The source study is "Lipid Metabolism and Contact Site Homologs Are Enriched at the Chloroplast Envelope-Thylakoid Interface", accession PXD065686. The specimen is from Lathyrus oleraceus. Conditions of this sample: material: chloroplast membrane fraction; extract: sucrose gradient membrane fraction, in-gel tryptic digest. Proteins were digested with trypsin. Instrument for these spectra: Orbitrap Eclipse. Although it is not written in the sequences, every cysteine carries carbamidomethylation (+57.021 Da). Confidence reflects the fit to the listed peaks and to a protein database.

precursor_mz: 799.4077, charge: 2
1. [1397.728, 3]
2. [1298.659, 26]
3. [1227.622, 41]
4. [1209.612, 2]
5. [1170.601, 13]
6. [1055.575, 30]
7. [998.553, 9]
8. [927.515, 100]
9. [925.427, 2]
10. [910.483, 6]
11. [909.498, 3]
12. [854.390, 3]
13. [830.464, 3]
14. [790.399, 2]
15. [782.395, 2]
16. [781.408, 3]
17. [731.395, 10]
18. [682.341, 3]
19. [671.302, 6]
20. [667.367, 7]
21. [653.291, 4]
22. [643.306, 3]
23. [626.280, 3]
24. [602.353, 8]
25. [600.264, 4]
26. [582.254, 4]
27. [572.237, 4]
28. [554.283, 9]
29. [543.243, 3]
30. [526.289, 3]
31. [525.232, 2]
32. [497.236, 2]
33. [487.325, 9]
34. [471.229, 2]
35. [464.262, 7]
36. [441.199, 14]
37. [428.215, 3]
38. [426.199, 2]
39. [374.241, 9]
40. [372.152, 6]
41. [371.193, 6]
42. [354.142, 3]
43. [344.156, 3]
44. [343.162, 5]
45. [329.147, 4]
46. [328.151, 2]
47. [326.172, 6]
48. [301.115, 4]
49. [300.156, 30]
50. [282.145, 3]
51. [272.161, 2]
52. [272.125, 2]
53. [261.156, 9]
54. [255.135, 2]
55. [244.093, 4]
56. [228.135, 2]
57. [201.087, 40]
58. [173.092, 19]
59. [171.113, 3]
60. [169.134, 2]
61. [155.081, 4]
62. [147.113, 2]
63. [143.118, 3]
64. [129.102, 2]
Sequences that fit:
1) AEVAGN(+0.98)GAPVEDILNK | 99%
PTMs: deamidation on N6 | Elemental formula: C68H112N18O26 | Monoisotopic mass: 1596.7995 Da | Backbone bonds with an ion: 14 of 15 | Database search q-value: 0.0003 | Protein: NAD(P)-binding domain-containing protein (KIW84_075688, A0A9D4ZZT6) | Taxon: Pisum sativum | Order not fixed by the main ion series: A1-E2
Ion assignments: 927.515 is y8; 1227.622 is y12; 201.087 is b2; 300.156 is b3; 1055.575 is y10; 1298.659 is y13; 173.092 is a2; 441.199 is internal PVED; 1170.601 is y11; 731.395 is y6; 998.553 is y9; 261.156 is y2; 554.283 is internal PVEDI; 374.241 is y3; 487.325 is y4; 602.353 is y5; 667.367 is internal PVEDIL; 464.262 is y8++; 326.172 is internal PVE; 371.193 is b4; 671.302 is b8; 910.483 is y8-NH3; 343.162 is internal VAGN(+0.98); 653.291 is b8-H2O; 600.264 is b7; 244.093 is internal AGN(+0.98); 301.115 is internal AGN(+0.98)G; 582.254 is b7-H2O; 1397.728 is y14; 171.113 is internal VA; 428.215 is b5; 143.118 is internal VA-CO; 909.498 is y8-H2O; 543.243 is b6; 830.464 is y7; 643.306 is a8; 282.145 is b3-H2O; 272.161 is a3; 525.232 is b6-H2O; 1209.612 is y12-H2O; 228.135 is internal LN; 790.399 is parent-H2O++; 147.113 is y1; 129.102 is y1-H2O